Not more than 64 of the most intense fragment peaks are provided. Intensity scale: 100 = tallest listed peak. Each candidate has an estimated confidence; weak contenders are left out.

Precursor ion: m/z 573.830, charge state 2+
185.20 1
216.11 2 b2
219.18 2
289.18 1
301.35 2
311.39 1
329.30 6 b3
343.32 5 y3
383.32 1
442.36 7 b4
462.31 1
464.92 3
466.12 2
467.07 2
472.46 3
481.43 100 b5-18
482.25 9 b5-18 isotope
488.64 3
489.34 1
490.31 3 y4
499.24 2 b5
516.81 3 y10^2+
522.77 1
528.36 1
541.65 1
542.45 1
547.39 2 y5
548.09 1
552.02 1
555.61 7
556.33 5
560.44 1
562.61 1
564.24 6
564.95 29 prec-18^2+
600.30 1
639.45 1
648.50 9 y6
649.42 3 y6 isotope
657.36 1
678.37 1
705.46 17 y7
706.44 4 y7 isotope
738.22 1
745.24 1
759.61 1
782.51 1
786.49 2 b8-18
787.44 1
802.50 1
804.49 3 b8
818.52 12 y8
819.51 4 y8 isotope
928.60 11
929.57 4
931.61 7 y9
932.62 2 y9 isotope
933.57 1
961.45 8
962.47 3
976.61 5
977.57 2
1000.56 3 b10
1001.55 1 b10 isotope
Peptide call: NTLIGTGFPVK
Estimated probability: 99%
Close rivals: none found
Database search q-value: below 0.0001
Neutral mass: 1145.645 Da
Residues the ladder does not order: P9-V10

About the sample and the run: The study's record names Bathymodiolus thermophilus and Bathymodiolus azoricus. The sample: material: gill tissue. The proteins underwent trypsin digestion. The fragment scans are low resolution (about ±0.5 m/z).